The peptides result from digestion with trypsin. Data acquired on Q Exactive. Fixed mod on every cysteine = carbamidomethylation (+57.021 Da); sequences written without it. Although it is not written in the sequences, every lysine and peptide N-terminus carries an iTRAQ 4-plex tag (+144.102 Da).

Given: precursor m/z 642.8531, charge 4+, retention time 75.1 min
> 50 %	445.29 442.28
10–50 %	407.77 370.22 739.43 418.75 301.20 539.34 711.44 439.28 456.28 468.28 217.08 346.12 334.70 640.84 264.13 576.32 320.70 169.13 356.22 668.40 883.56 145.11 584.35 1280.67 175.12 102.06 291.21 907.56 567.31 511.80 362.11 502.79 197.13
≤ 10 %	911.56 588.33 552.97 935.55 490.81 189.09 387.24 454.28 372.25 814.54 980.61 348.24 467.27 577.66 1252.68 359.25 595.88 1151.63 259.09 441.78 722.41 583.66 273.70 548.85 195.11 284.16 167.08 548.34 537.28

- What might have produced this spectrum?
  ARPAQAPVSEELPPS(ph)PKPGK, firm

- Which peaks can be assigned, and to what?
  102.06: imm. E, 145.11: tag ion, 169.13: internal PV-CO, 189.09: internal SE-CO, 195.11: internal PP, 197.13: internal PV, 217.08: internal SE, 259.09: internal EE, 284.16: internal PVS, 291.21: y1, 334.70: b5^2+, 346.12: internal SEE, 348.24: y2, 359.25: y4^2+, 362.11: internal PPS(ph), 370.22: b6^2+, 372.25: b2, 407.77: y5^2+, 418.75: b7^2+, 442.28: y6-H3PO4^2+, 445.29: y3, 468.28: b8^2+, 490.81: y7-H3PO4^2+, 502.79: b9-H2O^2+, 511.80: b9^2+, 539.34: y8-H3PO4^2+, 567.31: b10-H2O^2+, 576.32: b10^2+, 588.33: y8^2+, 595.88: y9-H3PO4^2+, 640.84: b11^2+, 668.40: b5, 711.44: a6, 722.41: b6-NH3, 739.43: b6, 814.54: y5, 883.56: y6-H3PO4, 907.56: a8, 935.55: b8, 980.61: y7-H3PO4, 1151.63: b10, 1252.68: a11, 1280.67: b11

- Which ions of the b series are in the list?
  b2, b5, b6, b7, b8, b9, b10 and b11.